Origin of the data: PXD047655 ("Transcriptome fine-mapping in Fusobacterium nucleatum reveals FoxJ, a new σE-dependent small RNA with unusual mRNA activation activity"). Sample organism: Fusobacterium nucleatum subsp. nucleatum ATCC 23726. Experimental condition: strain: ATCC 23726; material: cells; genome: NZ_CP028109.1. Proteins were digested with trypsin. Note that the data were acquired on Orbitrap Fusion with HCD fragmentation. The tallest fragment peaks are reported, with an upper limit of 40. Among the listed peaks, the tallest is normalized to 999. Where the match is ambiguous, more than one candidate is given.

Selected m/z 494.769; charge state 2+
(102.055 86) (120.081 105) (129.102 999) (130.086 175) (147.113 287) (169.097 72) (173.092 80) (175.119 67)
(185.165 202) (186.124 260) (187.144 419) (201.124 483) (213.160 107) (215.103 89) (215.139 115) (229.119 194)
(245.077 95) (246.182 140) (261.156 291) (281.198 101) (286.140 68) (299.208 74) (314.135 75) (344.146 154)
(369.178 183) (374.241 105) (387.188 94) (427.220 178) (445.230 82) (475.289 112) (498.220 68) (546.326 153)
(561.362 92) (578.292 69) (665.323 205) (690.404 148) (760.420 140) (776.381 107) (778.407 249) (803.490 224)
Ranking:
1) VEDVATINK | almost certain
Mods: none
Elemental formula: C42H73N11O16
Intensity explained: 48%
Order taken from the database: V1-E2
Labelled peaks: 102.055: imm(E), 129.102: y1-H2O, 130.086: y1-NH3, 147.113: y1, 201.124: a2, 229.119: b2, 261.156: y2, 286.140: internal-DVA, 344.146: b3, 374.241: y3, 387.188: internal-DVAT, 475.289: y4, 546.326: y5, 760.420: y7
Probably mixed in: GKLETTIVK, charge 2, m/z 494.81; its peaks: 186.124: b2, 246.182: y2, 299.208: b3, 561.362: y5, 690.404: y6, 803.490: y7